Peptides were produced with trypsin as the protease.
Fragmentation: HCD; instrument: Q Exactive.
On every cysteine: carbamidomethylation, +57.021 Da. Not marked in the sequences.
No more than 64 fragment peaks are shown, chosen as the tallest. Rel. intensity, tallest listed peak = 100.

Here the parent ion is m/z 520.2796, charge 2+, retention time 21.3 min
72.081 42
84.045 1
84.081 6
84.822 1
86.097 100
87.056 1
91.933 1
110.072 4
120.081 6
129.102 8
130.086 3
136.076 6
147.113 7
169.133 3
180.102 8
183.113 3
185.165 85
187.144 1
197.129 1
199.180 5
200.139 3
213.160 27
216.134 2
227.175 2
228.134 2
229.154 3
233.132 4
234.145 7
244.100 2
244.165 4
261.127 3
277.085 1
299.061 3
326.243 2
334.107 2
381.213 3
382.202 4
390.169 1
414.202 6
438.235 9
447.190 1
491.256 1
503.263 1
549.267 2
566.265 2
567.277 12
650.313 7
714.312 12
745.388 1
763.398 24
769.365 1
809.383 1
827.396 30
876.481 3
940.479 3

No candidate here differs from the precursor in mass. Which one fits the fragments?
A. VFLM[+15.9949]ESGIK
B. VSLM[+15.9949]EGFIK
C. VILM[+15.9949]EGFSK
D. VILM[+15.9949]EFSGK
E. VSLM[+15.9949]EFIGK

Select C (VILM[+15.9949]EGFSK). The matched b and y ions number 2 for A, 2 for B, 11 for C, 9 for D and 2 for E.

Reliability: almost certain, 99%
What each peak is: imm. V = 72.081, imm. E-H2O = 84.045, imm. K-NH3 = 84.081, imm. L/I = 86.097, imm. F = 120.081, y1-H2O = 129.102, y1-NH3 = 130.086, y1 = 147.113, a2 = 185.165, int. IL-CO = 199.180, b2 = 213.160, y2-H2O = 216.134, int. IL = 227.175, int. LM[+15.9949]-CO = 233.132, y2 = 234.145, int. LM[+15.9949] = 261.127, int. M[+15.9949]E = 277.085, b3 = 326.243, int. M[+15.9949]EG = 334.107, y3 = 381.213, y7-CH4SO++ = 382.202, int. LM[+15.9949]E = 390.169, y7++ = 414.202, y4 = 438.235, int. LM[+15.9949]EG = 447.190, y5-H2O = 549.267, y5 = 567.277, y6-CH4SO = 650.313, y6 = 714.312, y7-CH4SO = 763.398, y7-H2O = 809.383, y7 = 827.396, y8-CH4SO = 876.481, y8 = 940.479